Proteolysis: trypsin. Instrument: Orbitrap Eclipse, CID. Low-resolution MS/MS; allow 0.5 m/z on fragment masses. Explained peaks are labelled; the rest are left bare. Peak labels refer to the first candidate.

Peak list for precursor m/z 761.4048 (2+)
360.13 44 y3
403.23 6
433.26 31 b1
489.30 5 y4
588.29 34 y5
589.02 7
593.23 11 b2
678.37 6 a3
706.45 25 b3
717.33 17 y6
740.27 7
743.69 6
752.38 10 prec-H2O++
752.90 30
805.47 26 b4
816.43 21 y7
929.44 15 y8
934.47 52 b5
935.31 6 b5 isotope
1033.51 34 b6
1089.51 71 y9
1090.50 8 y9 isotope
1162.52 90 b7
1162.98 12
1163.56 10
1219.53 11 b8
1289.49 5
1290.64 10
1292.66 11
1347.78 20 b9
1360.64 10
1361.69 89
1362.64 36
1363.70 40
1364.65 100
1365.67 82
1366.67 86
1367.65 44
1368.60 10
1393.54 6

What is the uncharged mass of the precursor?
Evaluating 2 × (m/z − 1.00728) gives 1520.795 Da.

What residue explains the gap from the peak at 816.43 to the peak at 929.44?
Observed difference: 113.01. Matching residue: leucine or isoleucine (L/I). Residue mass: 113.08.

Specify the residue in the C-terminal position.
That is arginine (R).

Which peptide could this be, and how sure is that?
[+304.2071]-QC[+57.0215]IVEVEGQR
Confidence: 99%

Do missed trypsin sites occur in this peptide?
The peptide contains none.

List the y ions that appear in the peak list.
y3, y4, y5, y6, y7, y8 and y9.

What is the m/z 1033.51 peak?
m/z 1033.51 is assigned as b6, that is, the first 6 residues (QCIVEV), charge 1+.